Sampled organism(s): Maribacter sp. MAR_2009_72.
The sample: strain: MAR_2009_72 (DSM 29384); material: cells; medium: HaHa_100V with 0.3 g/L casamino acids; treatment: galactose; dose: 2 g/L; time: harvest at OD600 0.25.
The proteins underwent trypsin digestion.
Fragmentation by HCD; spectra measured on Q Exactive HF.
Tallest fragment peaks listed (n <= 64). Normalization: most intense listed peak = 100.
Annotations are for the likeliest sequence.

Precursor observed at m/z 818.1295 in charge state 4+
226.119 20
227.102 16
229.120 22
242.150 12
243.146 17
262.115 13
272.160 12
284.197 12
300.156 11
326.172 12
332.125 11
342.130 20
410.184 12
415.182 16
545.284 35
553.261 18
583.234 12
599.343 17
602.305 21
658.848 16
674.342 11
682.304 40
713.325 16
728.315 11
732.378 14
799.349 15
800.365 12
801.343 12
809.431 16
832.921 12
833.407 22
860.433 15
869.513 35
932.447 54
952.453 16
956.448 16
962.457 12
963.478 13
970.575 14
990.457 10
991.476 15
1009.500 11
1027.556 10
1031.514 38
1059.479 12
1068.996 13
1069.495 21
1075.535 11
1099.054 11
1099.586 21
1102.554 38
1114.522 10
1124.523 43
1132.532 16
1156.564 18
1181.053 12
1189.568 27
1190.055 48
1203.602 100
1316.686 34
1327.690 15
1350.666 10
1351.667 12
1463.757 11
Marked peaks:
m/z 553.261: y(5)
m/z 682.304: y(6)
m/z 410.184: y(7)++
m/z 932.447: y(8)
m/z 1031.514: y(9)
m/z 1102.554: y(10)
m/z 1203.602: y(11)
m/z 602.305: y(11)++
m/z 1316.686: y(12)
m/z 658.848: y(12)++
m/z 1463.757: y(13)
m/z 732.378: y(13)++
m/z 833.407: y(15)++
m/z 956.448: y(17)++
m/z 1069.495: y(19)++
m/z 713.325: y(19)+++
m/z 1190.055: y(22)++
m/z 952.453: y(26)+++
m/z 300.156: b(3)
m/z 415.182: b(4)
m/z 1132.532: b(11)
m/z 801.343: y(7)-H2O
m/z 1181.053: y(22)-H2O++
m/z 1114.522: b(11)-H2O
m/z 728.315: b(14)-H2O++
m/z 272.160: a(3)
m/z 227.102: internal-PE
m/z 229.120: internal-DI
m/z 243.146: internal-NK
m/z 284.197: internal-AVI
m/z 342.130: internal-PED
m/z 583.234: internal-PGSPED
Peptide candidates:
#1 ADIDSFNKPGSPEDMSN(deam)FITAVIHEGSFDK (0.90)
Theoretical neutral mass: 3268.4870 Da
Error: +0.6 ppm
Explained intensity: 59%
Cleavages seen: 15 of 29
From protein: L-glutamate gamma-semialdehyde dehydrogenase (SAMN05192540_0309, A0A1H4JE83)
Location: 349-378